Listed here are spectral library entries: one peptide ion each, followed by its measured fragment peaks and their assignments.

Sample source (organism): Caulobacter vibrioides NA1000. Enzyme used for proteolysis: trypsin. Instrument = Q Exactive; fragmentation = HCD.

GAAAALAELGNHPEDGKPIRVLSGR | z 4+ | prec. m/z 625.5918
175.0900/48,
175.1192/59 "y1",
183.1490/30 "internal-PI-28",
185.1283/129 "internal-AL",
185.1645/27,
200.1027/484 "b3",
201.0866/64 "internal-AE",
211.1432/43 "internal-PI",
214.1181/95 "internal-AAA",
226.1179/145,
243.1453/157 "a4",
251.1494/49,
256.1651/68 "internal-AAL",
271.1395/291 "b4",
272.1707/58,
297.1555/106,
299.2051/28,
314.1779/161,
327.2024/53 "internal-AAAL",
339.2036/81,
342.1764/228 "b5",
347.1933/85,
384.2241/86,
385.2106/45 "internal-ALAE",
410.2387/92,
413.2117/49,
427.2646/77 "a6",
428.0355/62,
449.2844/54 "y8(2+)",
455.2611/116 "b6",
499.2990/98,
503.2727/55,
520.9562/105 "y14(3+)",
541.8421/532 "y10(2+)",
556.3196/155,
559.3058/26,
569.3169/27,
572.6352/26,
577.9778/227 "y16(3+)",
580.8297/59,
581.3279/65,
586.2892/59,
599.3498/58 "y11(2+)",
610.3141/55,
615.6740/364 "y17(3+)",
621.3381/27 "precursor-17(4+)",
621.8379/49,
622.2990/74,
627.3035/57,
629.3536/65,
652.6859/153,
658.6882/374 "y18(3+)",
662.1042/42,
662.3642/88,
665.3359/26,
676.6959/154,
681.5961/43,
682.3670/999 "y19(3+)",
690.3390/28,
693.3851/124,
703.8920/54 "y13-17(2+)",
710.1268/63,
710.3743/46,
711.3287/38,
712.4037/864 "y13(2+)",
714.3995/98,
714.7210/65,
716.3396/60,
716.5405/47,
717.3559/44,
720.0610/580 "y20(3+)",
730.3669/27,
738.0667/62,
743.7404/608 "y21(3+)",
747.3900/26,
749.3589/33,
755.3698/28,
761.7429/28,
762.4051/28,
767.4205/177 "y22(3+)",
780.9323/220 "y14(2+)",
790.3883/48,
791.0977/60 "y23(3+)",
806.4189/49,
807.4016/47,
837.9549/87 "y15(2+)",
857.9628/79,
858.4474/67,
863.4106/28,
866.4644/404 "y16(2+)",
914.4974/51 "y17-17(2+)",
923.0059/166 "y17(2+)",
963.4137/87,
987.5255/70 "y18(2+)",
988.0298/102 "y18(2+) 13C",
994.4355/46,
1023.0477/84 "y19(2+)",
1023.5581/126 "y19(2+) 13C",
1065.4675/28,
1082.6722/67 "y10"
Estimated probability: 99%

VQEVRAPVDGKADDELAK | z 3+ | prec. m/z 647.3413
136.0618/765,
136.0756/368,
147.1127/412 "y1",
152.0566/575,
158.0922/274,
169.0968/69 "internal-AP",
175.1190/145,
186.0872/147,
186.1235/175 "internal-GK",
187.1075/137,
192.0766/69,
200.1394/140 "a2",
211.1073/306 "b2-17",
218.1492/365 "y2",
228.1340/565 "b2",
232.0826/132,
232.1402/103,
248.0779/71,
283.1393/96,
297.1917/102,
306.0481/64,
312.0492/112,
322.6532/197,
330.0598/95,
331.2331/135 "y3",
342.1939/67 "b6(2+)",
348.0692/219,
357.1759/164 "b3",
428.0356/307,
431.1414/69 "internal-ADDE",
432.2190/211,
433.2159/80,
445.2359/112 "y8(2+)",
460.2755/216 "y4",
473.7453/706 "y9(2+)",
531.2589/156 "y10(2+)",
547.2474/105,
567.2932/70,
575.3048/195 "y5",
608.3179/69,
608.6462/111,
608.9788/176,
612.3482/144 "b5",
614.3174/291 "y17(3+)",
616.8423/82 "b12-18(2+)",
625.8407/72 "b12(2+)",
626.3444/74 "b12(2+) 13C",
629.3261/66 "y12(2+)",
635.6619/139,
635.9974/205,
638.3727/108,
641.3394/135 "precursor-18(3+)",
641.6686/184 "precursor-17(3+)",
644.2996/728,
652.3762/76,
683.3756/284 "b6",
683.8587/80,
690.3309/309 "y6",
729.3371/81,
740.8722/153 "b14(2+)",
743.3803/78,
758.3707/182,
761.3666/999 "y7",
767.4068/226,
783.8978/65,
787.3784/65,
792.4252/233 "y15(2+)",
805.3967/71 "b15(2+)",
805.8938/98 "b15(2+) 13C",
807.3624/134,
808.3661/147,
809.3965/63,
847.9398/261 "y16-18(2+)",
851.5098/75,
855.3942/69,
856.9427/838 "y16(2+)",
862.4390/108,
863.4594/67,
864.4544/161,
865.4358/98,
867.4097/90,
876.4026/112,
878.4084/120,
879.5253/200,
880.5154/144,
889.4591/89 "y8",
895.4707/119,
912.4633/225 "y17-17(2+)",
920.9738/240 "y17(2+)",
944.4460/93,
945.4471/96,
946.4847/296 "y9",
952.5169/146,
965.4250/75,
994.5324/899 "b9",
1051.5594/200 "b10",
1061.5125/226 "y10",
1068.5874/111,
1130.5206/68,
1455.6324/96
Estimated probability: 99%